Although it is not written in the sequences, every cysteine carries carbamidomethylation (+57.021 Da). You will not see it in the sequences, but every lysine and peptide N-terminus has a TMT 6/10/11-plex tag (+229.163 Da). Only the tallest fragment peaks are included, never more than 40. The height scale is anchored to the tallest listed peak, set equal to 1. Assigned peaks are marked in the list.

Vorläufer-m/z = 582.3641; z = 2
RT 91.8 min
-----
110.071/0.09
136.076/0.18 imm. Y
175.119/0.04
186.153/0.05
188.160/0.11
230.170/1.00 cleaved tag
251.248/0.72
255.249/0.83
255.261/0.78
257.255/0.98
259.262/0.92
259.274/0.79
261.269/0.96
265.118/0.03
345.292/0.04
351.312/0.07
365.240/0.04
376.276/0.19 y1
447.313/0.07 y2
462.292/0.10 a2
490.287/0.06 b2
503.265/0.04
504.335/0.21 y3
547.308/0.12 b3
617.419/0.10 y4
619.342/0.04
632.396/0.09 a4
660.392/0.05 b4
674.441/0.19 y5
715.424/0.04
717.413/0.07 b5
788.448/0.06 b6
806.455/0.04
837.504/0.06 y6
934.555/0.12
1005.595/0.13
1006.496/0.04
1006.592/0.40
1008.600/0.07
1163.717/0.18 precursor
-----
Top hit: PYGLGAK
Certainty: fairly confident
Modifications: only the fixed ones
Calculated monoisotopic mass: 1162.7116 Da
Mass error: +1.8 ppm
Explained intensity: 27%
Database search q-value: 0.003
Precursor neutral mass: 1162.714 Da
Specificity: one end was not made by the enzyme

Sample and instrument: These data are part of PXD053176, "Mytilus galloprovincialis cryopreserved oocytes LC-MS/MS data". Sample species: Mytilus galloprovincialis. Experimental condition: material: oocytes; multiplexed conditions: seawater control, DMSO 1.5 M, ethylene glycol 1.5 M, each cryoprotectant with flash freezing or monitored slow freezing; fraction: 6. Peptides were produced with trypsin as the protease. Acquisition instrument: LTQ Orbitrap Elite.